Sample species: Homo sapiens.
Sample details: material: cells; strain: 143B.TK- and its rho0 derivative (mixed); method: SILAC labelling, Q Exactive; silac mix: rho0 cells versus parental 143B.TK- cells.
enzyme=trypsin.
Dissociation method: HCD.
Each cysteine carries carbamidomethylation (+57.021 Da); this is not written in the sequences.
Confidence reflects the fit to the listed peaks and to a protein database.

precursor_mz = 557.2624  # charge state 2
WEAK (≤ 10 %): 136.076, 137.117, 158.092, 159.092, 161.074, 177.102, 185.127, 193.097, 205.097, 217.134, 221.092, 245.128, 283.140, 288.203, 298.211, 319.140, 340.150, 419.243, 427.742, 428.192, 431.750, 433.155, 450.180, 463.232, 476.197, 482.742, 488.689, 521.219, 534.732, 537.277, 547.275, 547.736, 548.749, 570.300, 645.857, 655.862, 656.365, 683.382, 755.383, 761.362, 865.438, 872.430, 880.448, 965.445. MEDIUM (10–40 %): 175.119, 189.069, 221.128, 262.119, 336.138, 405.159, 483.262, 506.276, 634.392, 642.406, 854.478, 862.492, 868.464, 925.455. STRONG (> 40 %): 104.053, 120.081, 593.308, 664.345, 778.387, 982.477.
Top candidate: MGFNASSMLR - firm
Formula: C46H76N14O14S2 | Precursor mass error: -0.4 ppm | Bonds covered: 9 of 9 | Measured neutral mass: 1112.510 Da | Order not fixed by the main ion series: none
Peaks accounted for:
104.053 → imm(M)
120.081 → imm(F)
158.092 → y1-NH3
161.074 → a2
175.119 → y1
177.102 → int GF-CO
189.069 → b2
205.097 → int GF
262.119 → int FN
288.203 → y2
319.140 → int GFN
336.138 → b3
419.243 → y3
433.155 → b4-NH3
450.180 → b4
463.232 → y8^2
482.742 → y9-H2O^2
506.276 → y4
521.219 → b5
548.749 → p-NH3^2
593.308 → y5
664.345 → y6
761.362 → y7-NH3
778.387 → y7
925.455 → y8
965.445 → y9-NH3
982.477 → y9